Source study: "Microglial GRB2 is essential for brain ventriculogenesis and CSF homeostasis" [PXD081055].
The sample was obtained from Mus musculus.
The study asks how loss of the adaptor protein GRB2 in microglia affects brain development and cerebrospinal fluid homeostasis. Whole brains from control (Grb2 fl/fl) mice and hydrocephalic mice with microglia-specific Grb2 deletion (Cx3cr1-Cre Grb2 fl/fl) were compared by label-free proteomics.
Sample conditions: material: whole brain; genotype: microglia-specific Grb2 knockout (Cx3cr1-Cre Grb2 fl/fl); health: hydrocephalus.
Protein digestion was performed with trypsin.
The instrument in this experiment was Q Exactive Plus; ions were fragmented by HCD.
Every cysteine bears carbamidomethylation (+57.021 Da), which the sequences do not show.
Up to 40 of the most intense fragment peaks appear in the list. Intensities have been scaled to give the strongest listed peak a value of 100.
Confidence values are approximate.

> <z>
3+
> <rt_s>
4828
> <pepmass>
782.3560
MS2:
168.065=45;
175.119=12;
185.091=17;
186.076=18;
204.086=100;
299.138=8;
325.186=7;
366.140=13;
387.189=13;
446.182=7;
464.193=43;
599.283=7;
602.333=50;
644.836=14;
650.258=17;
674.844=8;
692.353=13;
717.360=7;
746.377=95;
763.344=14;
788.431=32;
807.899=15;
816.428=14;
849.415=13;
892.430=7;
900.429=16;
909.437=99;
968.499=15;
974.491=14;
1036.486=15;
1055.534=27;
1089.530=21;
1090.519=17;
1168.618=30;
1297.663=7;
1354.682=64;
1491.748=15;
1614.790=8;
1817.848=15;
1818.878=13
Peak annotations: y1 +R (175.119), y11++ (644.836), b3 +YYH (464.193), b5 +GE (650.258), b6 +L (763.344), y12-H2O++ (717.360), b3-H2O (446.182), a2 (299.138), oxonium HexNAc-2H2O (168.065), oxonium HexNAc-H2O (186.076), oxonium HexNAc (204.086), oxonium HexHexNAc (366.140), Y0++ (807.899), Y1++ (909.437), Y0 (1614.790), internal GELS (387.189)
Best match: YYHGELSYLN[Glycan:HexNAc2Hex2]VTR
Confidence: fairly confident, 90%
Mass error: -0.9 ppm | Intensity explained: 45% | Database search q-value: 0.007 | Residues the ladder does not order: G4-E5, S7-T12